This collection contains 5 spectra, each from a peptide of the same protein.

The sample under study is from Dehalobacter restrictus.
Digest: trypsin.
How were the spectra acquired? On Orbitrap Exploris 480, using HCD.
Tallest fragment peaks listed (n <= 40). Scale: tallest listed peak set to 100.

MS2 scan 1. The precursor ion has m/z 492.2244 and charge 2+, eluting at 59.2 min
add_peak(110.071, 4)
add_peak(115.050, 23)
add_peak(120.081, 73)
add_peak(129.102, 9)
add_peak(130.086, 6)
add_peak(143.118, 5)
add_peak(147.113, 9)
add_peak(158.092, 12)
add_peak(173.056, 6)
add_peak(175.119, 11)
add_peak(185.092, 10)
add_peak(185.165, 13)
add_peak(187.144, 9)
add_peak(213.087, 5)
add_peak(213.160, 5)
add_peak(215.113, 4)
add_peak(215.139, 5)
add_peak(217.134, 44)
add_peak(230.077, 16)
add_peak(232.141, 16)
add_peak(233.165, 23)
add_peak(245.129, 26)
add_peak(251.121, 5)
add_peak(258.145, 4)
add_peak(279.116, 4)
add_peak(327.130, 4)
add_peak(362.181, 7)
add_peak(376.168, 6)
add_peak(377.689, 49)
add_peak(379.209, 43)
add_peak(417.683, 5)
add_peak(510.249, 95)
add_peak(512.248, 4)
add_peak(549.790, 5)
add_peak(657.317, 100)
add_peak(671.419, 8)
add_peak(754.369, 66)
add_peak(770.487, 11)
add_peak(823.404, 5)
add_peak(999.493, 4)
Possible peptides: {"GGDPFMFGR": "99%"}
Identified fragments:
115.050 b2
120.081 immonium F
158.092 y1-NH3
173.056 internal GD
175.119 y1
185.092 internal DP-CO
213.087 internal DP
215.113 y2-NH3
217.134 internal PF-CO
230.077 b3
232.141 y2
245.129 internal PF
251.121 internal FM-CO
279.116 internal FM
327.130 b4
362.181 y3-NH3
376.168 internal PFM
377.689 y6 2+
379.209 y3
510.249 y4
657.317 y5
754.369 y6

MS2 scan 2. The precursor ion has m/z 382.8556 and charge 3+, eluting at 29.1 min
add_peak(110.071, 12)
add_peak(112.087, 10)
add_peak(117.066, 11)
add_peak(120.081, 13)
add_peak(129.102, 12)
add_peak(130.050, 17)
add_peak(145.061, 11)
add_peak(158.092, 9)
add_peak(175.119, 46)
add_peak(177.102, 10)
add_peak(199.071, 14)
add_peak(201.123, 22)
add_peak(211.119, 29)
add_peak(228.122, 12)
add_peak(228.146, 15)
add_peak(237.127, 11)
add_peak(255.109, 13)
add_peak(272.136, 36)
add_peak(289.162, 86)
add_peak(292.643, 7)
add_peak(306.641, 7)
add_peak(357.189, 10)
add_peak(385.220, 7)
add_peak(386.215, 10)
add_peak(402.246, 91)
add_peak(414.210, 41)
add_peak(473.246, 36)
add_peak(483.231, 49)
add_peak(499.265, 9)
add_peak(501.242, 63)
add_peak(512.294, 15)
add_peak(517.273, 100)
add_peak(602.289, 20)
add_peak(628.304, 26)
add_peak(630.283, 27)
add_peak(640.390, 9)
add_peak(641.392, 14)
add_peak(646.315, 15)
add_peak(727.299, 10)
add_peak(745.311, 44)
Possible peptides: {"AREGSEDLNR": "99%"}
Identified fragments:
112.087 immonium R-NH3
117.066 internal GS-CO
145.061 internal GS
158.092 y1-NH3
175.119 y1
211.119 b2-NH3
228.146 b2
272.136 y2-NH3
289.162 y2
306.641 b6-H2O 2+
357.189 b3
385.220 y3-NH3
386.215 a4
402.246 y3
414.210 b4
473.246 a5
483.231 b5-H2O
499.265 y4-H2O
501.242 b5
517.273 y4
602.289 a6
628.304 y5-H2O
630.283 b6
646.315 y5
727.299 b7-H2O
745.311 b7

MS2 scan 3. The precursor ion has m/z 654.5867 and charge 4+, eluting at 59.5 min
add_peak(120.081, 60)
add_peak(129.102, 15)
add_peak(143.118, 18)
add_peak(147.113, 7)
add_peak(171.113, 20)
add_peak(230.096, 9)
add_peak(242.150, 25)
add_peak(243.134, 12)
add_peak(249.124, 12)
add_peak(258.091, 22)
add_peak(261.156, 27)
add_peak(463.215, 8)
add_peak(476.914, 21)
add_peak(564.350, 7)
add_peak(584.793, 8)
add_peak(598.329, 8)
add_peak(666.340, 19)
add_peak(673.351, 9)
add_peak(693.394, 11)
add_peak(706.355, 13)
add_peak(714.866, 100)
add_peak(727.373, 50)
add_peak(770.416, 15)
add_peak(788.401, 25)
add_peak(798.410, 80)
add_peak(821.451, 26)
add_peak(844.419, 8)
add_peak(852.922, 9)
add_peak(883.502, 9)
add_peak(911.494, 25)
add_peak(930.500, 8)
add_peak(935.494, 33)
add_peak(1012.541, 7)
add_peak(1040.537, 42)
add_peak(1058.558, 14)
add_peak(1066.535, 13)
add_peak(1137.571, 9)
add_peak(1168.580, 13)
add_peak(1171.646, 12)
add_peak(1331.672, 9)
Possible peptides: {"VRDLGGEALEFPC(+57.02)IQTRPISDNK": "99%"}
Identified fragments:
120.081 b2-NH3 2+
129.102 y1-H2O
147.113 y1
230.096 internal PC(+57.02)-CO
243.134 internal LE
258.091 internal PC(+57.02)
261.156 y2
463.215 y4
476.914 y12 3+
598.329 b6
666.340 y11 2+
673.351 y6
706.355 y12-NH3 2+
714.866 y12 2+
727.373 b7
770.416 a8
788.401 y13 2+
798.410 b8
852.922 y14 2+
883.502 a9
911.494 b9
930.500 y8
1012.541 a10
1040.537 b10
1058.558 y9
1066.535 y19 2+
1171.646 y10
1331.672 y11
Probable co-eluting peptide: GLAMNGAEIIYR [z=2] - b2 171.113, b3 242.150, y4 564.350, y5 693.394, y7 821.451, y8 935.494, y10 1137.571

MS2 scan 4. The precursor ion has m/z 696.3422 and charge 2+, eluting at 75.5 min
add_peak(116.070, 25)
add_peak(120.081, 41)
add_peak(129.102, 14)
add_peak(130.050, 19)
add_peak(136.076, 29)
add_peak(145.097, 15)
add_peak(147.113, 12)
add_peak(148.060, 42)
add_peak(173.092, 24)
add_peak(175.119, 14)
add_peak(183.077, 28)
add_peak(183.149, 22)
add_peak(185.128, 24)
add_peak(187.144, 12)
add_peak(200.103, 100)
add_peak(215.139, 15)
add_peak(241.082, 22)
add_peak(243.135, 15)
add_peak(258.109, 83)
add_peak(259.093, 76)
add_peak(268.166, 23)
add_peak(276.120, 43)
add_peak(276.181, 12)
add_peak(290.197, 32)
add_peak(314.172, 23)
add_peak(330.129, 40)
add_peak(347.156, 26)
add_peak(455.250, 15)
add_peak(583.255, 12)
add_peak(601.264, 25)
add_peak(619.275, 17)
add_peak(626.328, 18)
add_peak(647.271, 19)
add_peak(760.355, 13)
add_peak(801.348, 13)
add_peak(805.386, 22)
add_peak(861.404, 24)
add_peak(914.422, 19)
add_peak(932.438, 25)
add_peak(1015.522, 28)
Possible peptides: {"ATLDSMIEAIAQE": "99%"}
Identified fragments:
130.050 y1-H2O
145.097 a2
148.060 y1
173.092 b2
185.128 internal AI
187.144 internal TL-CO
200.103 internal AQ
215.139 internal TL
243.135 internal IE
258.109 y2-H2O
259.093 y2-NH3
268.166 b3-H2O
276.120 y2
314.172 internal IEA
330.129 y3-NH3
347.156 y3
601.264 b6-H2O
619.275 b6
861.404 b8
914.422 b9-H2O
932.438 b9

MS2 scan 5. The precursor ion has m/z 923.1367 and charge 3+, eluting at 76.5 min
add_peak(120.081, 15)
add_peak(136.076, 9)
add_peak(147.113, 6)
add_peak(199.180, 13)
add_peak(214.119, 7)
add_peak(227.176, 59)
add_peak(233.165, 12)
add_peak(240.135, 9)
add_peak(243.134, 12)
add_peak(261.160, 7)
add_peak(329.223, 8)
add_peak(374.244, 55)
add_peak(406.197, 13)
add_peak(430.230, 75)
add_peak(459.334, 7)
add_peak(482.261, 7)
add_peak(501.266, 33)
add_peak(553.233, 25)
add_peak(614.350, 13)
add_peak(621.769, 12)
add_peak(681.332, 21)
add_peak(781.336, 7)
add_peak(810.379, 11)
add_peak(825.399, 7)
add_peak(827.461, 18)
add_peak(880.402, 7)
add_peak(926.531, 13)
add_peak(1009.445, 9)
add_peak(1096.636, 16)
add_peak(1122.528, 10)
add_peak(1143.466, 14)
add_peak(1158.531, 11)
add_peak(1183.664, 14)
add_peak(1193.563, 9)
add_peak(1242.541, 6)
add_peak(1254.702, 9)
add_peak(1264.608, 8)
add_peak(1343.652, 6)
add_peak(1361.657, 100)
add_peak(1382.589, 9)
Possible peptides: {"IEYM(+15.99)PESYNVASLASGLVNVLAPGEK": "99%"}
Identified fragments:
136.076 immonium Y
147.113 y1
214.119 internal NV
243.134 b2
406.197 b3
430.230 y4
501.266 y5
553.233 b4
614.350 y6
827.461 y8
926.531 y9
1096.636 y11
1143.466 b9
1183.664 y12
1242.541 b10
1254.702 y13
1382.589 b12-H2O

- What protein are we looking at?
  uroporphyrinogen-III C-methyltransferase (cobA, A0A857DLD4).

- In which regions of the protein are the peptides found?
  GGDPFMFGR (92-100), VRDLGGEALEFPCIQTRPISDNK (275-297), IEYMPESYNVASLASGLVNVLAPGEK (360-385), AREGSEDLNR (391-400), ATLDSMIEAIAQE (488-500).

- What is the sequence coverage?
  81 of the 500 residues, or 16%.